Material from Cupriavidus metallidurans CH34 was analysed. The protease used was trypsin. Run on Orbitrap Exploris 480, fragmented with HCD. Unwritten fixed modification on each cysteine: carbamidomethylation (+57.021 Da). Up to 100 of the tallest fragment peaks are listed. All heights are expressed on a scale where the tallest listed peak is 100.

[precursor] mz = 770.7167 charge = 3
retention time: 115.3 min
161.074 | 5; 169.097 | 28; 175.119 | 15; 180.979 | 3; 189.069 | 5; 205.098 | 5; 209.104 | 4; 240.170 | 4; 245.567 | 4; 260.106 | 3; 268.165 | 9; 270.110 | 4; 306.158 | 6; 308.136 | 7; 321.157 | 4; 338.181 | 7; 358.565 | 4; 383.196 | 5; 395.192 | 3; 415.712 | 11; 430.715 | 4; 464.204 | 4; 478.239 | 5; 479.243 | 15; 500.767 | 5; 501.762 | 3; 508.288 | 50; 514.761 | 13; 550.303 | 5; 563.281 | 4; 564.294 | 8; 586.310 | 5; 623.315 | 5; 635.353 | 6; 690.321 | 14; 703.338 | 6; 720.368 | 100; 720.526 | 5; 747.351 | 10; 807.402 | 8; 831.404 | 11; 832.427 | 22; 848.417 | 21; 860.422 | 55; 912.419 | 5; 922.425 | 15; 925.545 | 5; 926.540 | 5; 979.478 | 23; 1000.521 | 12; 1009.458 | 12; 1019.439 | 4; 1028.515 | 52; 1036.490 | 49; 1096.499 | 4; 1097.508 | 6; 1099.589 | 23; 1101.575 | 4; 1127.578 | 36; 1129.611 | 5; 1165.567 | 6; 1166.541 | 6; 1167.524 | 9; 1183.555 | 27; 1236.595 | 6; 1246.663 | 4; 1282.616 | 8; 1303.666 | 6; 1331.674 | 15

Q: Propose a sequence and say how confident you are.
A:
1) ASYRPDGLPAVFGMQPDGLYR (0.99)

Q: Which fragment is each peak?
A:
- y6, 720.368
- b8, 860.422
- b10, 1028.515
- y4, 508.288
- y9, 1036.490
- b11, 1127.578
- int(PA), 169.097
- y10, 1183.555
- y8, 979.478
- a11, 1099.589
- a8, 832.427
- y7, 848.417
- b9(2+), 479.243
- y1, 175.119
- b13, 1331.674
- b6, 690.321
- b10(2+), 514.761
- a10, 1000.521
- y7-18(2+), 415.712
- y7-17, 831.404
- b7, 747.351
- int(GLP), 268.165
- b11(2+), 564.294
- y11, 1282.616
- y2, 338.181
- y10-17, 1166.541
- y6-17, 703.338
- int(GM-28), 161.074
- int(GM), 189.069
- y5, 623.315
- b4, 478.239
- int(FG), 205.098
- y2-17, 321.157
- b8(2+), 430.715
- int(PDG), 270.110
- int(MQ), 260.106

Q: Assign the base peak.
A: At m/z 720.368 the ion is y6, which denotes the last 6 residues (PDGLYR), charge 1+.

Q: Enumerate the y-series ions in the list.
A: y1, y2, y4, y5, y6, y7, y8, y9, y10 and y11.

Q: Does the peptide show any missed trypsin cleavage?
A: Missed cleavages: none.

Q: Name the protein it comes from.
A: DNA gyrase subunit A (gyrA, Q1LQH7), residues 436 to 456.